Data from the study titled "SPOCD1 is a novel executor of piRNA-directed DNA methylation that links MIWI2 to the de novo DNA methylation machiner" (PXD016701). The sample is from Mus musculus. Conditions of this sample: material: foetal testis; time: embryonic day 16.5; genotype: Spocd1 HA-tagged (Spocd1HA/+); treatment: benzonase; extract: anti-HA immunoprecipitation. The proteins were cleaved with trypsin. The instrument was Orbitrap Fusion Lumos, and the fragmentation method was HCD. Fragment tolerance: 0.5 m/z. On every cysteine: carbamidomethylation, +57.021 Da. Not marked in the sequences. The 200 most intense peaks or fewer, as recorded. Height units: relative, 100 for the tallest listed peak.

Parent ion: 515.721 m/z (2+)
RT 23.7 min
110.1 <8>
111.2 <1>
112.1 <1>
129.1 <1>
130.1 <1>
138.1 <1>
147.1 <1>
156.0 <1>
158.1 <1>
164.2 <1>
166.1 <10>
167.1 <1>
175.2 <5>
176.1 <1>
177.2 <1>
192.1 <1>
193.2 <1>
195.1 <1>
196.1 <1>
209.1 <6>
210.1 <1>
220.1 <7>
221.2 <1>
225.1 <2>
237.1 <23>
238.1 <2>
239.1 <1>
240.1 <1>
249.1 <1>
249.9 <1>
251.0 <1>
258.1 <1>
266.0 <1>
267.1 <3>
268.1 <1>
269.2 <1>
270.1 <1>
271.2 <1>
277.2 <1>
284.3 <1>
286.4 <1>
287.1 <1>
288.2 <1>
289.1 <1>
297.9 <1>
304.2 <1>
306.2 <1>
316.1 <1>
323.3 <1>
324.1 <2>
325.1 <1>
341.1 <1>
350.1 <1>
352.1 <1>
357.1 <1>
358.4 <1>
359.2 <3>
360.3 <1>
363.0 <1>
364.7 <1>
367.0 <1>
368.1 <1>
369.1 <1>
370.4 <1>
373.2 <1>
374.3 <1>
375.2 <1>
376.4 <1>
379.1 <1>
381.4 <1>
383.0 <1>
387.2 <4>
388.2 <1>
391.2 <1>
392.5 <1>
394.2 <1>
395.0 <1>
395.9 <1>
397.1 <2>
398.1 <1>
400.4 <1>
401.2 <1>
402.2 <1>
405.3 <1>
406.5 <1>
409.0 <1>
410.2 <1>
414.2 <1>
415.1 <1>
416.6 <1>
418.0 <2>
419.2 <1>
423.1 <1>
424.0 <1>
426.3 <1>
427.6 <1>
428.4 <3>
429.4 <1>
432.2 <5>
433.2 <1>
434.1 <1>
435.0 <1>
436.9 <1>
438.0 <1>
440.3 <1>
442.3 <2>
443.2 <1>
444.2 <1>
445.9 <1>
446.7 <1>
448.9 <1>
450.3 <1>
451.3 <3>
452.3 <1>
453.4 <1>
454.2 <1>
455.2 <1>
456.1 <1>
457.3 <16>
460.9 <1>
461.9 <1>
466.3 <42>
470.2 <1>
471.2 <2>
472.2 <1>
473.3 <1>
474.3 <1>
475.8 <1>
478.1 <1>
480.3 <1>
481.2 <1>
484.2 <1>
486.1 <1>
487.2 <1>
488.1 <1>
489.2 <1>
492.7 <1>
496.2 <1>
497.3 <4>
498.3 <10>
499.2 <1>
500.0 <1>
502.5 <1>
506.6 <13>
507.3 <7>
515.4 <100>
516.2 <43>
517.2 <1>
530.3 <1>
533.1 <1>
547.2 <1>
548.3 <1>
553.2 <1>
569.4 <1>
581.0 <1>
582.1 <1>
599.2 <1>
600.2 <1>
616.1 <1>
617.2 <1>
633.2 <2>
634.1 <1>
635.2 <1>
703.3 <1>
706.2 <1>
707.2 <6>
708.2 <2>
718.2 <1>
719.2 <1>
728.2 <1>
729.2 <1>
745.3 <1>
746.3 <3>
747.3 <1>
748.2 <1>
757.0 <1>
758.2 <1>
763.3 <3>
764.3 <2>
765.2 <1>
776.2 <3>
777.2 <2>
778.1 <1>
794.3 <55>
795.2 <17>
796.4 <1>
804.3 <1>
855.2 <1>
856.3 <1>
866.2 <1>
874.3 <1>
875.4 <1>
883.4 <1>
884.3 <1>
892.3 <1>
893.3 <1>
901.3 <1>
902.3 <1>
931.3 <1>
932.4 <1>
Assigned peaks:
- y1 +R, 175.2
- y3 +QE, 432.2
- y5 +CD, 707.2
- y6 +S, 794.3
- y7 +H, 931.3
- y7^2, 466.3
- b2 +VH, 237.1
- b3 +S, 324.1
- y6-H2O, 776.2
- y7-H2O^2, 457.3
- b2-NH3, 220.1
- b3-H2O, 306.2
- a2, 209.1
- precursor-H2O^2, 506.6
- immonium H, 110.1
- y3 13C, 433.2
- y5 13C, 708.2
- y6 13C, 795.2
- y7 13C, 932.4
Candidates, best first:
- VHSCDQER (0.99)
PTMs: only the fixed ones | Elemental formula: C39H63N15O16S | Intensity explained: 41% | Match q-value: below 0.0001 | Protein match: SPARC-related modular calcium-binding protein 1 (Smoc1, Q8BLY1) | Protein's organism: Mus musculus